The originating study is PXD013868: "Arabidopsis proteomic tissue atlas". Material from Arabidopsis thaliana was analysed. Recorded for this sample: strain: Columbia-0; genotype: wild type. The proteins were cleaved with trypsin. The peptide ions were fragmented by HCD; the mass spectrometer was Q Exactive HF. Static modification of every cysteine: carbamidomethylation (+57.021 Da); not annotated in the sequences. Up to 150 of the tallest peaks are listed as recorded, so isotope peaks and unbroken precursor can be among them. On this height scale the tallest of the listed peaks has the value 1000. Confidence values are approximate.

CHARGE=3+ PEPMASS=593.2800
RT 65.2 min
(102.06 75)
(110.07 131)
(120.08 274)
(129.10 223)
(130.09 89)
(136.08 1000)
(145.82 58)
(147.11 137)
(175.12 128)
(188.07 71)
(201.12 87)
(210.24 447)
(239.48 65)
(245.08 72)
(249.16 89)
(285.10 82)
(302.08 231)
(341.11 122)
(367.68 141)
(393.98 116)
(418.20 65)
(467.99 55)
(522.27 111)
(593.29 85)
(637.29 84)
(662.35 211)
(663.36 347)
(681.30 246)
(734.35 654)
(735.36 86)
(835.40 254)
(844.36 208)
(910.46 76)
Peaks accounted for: y1 +R = 175.12; y4 +AFE = 522.27; y5 +D = 637.29; y6 +P = 734.35; y6++ = 367.68; y7 +T = 835.40; y7++ = 418.20; b2 +HM[Oxidation] = 285.10; b6 = 681.30; b7 +Y = 844.36; internal VT = 201.12; imm E = 102.06; imm H = 110.07; imm F = 120.08; imm Y = 136.08; y6 iso1 = 735.36
Possible sequences:
* HM[Oxidation]PVAEYVTPDAFER [high]
Formula: C79H116N20O25S
Monoisotopic mass: 1776.8141 Da
Share of listed intensity explained: 59%
Cleavages seen: 8 of 14